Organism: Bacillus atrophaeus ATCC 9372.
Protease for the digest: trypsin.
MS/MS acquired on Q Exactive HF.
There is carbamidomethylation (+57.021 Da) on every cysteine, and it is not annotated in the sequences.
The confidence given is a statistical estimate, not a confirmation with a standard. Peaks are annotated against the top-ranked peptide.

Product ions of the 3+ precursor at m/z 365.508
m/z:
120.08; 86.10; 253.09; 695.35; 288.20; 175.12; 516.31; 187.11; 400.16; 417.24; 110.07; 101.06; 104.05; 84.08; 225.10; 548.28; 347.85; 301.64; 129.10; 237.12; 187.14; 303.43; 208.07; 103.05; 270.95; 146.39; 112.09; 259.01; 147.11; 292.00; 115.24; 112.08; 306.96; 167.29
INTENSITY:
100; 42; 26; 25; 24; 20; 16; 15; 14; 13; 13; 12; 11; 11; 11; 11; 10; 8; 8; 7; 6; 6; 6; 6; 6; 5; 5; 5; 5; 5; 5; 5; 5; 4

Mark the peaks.
86.10 is Imm-L/I, 104.05 is Imm-M, 110.07 is Imm-H, 112.09 is Imm-R-NH3, 120.08 is Imm-F, 175.12 is y1, 225.10 is int DH-CO, 253.09 is int DH, 288.20 is y2, 400.16 is b3, 417.24 is y3, 548.28 is y4, 695.35 is y5

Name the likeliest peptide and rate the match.
- FDHFMELR (confident)